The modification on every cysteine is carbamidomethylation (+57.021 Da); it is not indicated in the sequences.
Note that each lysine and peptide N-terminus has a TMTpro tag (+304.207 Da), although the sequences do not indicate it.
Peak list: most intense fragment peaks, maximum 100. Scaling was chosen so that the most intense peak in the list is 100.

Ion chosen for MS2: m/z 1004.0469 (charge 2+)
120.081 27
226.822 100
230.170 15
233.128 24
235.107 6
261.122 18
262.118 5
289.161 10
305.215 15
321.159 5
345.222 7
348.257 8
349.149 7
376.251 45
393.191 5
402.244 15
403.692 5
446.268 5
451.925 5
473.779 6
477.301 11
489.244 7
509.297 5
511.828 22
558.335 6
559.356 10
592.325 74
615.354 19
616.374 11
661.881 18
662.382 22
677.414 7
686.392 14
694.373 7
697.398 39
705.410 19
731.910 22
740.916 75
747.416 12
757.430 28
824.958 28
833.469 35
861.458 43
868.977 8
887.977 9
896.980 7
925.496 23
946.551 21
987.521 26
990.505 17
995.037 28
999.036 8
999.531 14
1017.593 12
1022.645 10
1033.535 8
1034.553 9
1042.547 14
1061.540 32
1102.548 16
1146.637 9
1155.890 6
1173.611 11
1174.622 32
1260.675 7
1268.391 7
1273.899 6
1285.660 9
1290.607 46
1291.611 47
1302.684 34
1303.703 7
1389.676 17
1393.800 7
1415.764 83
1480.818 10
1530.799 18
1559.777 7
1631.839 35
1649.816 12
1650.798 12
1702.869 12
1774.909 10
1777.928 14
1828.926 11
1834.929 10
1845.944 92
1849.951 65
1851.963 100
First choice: ATDIQLAENMGITGLR
Posterior probability: 99%
Calculated monoisotopic mass: 2006.0791 Da | Precursor error: +0.1 ppm | Cleavages seen: 13 of 15 | Neutral mass: 2006.079 Da
Annotated peaks: y3 (345.222) | y4 (446.268) | y5 (559.356) | y6 (616.374) | y7 (747.416) | y8 (861.458) | y9 (990.505) | y10 (1061.540) | y11 (1174.622) | y12 (1302.684) | y13 (1415.764) | y14 (1530.799) | y15 (1631.839) | b1 (376.251) | b2 (477.301) | b3 (592.325) | b4 (705.410) | b5 (833.469) | b6 (946.551) | b7 (1017.593) | b8 (1146.637) | b9 (1260.675) | y12-NH3 (1285.660) | b14-NH3 (1702.869) | a1 (348.257) | a4 (677.414) | precursor-H2O(2+) (995.037) | tag ion (305.215)

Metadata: The protein sample was treated with trypsin for digestion. The data come from Orbitrap Fusion Lumos.